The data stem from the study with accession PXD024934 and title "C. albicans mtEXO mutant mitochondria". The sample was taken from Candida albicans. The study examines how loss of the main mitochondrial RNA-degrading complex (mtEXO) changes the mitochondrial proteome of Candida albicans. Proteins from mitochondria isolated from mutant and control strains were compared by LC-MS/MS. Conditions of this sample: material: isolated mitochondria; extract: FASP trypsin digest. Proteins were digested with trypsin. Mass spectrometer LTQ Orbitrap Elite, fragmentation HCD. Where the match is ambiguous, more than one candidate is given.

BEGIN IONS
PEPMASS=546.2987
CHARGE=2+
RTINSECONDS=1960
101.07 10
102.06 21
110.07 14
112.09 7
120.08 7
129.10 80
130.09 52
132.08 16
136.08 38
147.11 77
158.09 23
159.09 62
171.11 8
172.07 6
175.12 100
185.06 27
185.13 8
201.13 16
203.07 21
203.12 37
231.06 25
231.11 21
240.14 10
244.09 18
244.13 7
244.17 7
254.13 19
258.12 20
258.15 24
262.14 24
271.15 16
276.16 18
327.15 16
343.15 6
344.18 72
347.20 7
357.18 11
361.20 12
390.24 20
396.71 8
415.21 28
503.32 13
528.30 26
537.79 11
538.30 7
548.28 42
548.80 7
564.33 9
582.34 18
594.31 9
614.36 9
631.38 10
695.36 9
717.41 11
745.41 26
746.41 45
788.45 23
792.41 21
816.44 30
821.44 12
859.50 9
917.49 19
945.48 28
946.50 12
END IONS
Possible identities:
- NRPLTYAEK, probability 99%
PTMs: none
Chemical formula: C48H78N14O15
Calculated mass: 1090.5771 Da
Matched intensity: 38%
Bonds covered: 5 of 8
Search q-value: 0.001
Protein: Aconitate hydratase, mitochondrial (ACO1, P82611)
Location: 57-65
Observed mass: 1090.583 Da
Termini: one end was not made by the enzyme
Residues whose order the peaks leave open: N1-R2, P3-T5
What each peak is:
- 102.06: imm E
- 112.09: imm R-NH3
- 129.10: y1-H2O
- 130.09: y1-NH3
- 136.08: imm Y
- 147.11: y1
- 254.13: b2-NH3
- 258.15: y2-H2O
- 271.15: b2
- 276.16: y2
- 347.20: y3
- 537.79: parent-NH3^2
- 564.33: b5-H2O
- 582.34: b5
- 717.41: a6
- 745.41: b6
- 788.45: a7
- 816.44: b7
- 821.44: y7
- 917.49: a8
- 945.48: b8